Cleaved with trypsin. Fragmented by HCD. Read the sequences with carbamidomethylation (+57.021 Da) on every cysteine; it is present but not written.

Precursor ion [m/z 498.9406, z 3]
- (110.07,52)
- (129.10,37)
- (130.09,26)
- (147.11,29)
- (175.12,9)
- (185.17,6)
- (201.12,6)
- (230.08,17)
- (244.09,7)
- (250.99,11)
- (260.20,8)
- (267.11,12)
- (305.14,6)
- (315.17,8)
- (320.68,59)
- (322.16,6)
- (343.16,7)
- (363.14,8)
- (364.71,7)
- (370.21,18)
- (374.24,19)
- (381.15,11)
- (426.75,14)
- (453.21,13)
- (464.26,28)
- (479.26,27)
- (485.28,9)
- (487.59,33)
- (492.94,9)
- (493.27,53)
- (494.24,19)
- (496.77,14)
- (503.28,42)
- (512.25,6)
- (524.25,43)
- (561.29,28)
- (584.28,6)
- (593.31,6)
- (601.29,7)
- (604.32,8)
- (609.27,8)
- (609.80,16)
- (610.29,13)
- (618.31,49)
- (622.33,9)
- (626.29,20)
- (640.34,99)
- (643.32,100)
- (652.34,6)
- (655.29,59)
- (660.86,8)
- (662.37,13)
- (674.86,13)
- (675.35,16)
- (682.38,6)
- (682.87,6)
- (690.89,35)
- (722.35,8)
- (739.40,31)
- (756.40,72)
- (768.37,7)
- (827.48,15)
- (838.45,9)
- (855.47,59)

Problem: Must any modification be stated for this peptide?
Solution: The answer is no.

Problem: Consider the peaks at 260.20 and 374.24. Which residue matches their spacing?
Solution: The distance between the peaks is 114.04, which fits the residue mass of asparagine (N), 114.04.

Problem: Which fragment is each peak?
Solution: imm(H) at 110.07 | y_1-H2O at 129.10 | y_1-NH3 at 130.09 | y_1 at 147.11 | internal EN at 244.09 | y_2 at 260.20 | internal HE at 267.11 | y_5++ at 320.68 | b_6++ at 322.16 | y_6++ at 370.21 | y_3 at 374.24 | y_7++ at 426.75 | internal IVHE at 479.26 | y_4-H2O at 485.28 | precursor-H2O+++ at 492.94 | precursor-NH3+++ at 493.27 | internal HENL at 494.24 | b_9++ at 496.77 | y_4 at 503.28 | b_10++ at 561.29 | b_11-NH3++ at 609.80 | b_11++ at 618.31 | y_5-H2O at 622.33 | b_6-NH3 at 626.29 | y_5 at 640.34 | b_6 at 643.32 | y_11++ at 662.37 | b_12++ at 674.86 | b_12++ iso1 at 675.35 | y_12-NH3++ at 682.38 | y_12-NH3++ iso1 at 682.87 | y_12++ at 690.89 | b_7 at 756.40 | a_8 at 827.48 | b_8-NH3 at 838.45 | b_8 at 855.47

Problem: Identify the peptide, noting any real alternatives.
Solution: {"NGSRLDIVHENLK": "almost certain, 99%"}

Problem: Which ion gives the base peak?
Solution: m/z 643.32 corresponds to b_6, i.e. the first 6 residues (NGSRLD), charge 1+.

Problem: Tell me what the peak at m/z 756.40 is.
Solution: At m/z 756.40: b_7, corresponding to the first 7 residues (NGSRLDI), charge 1+.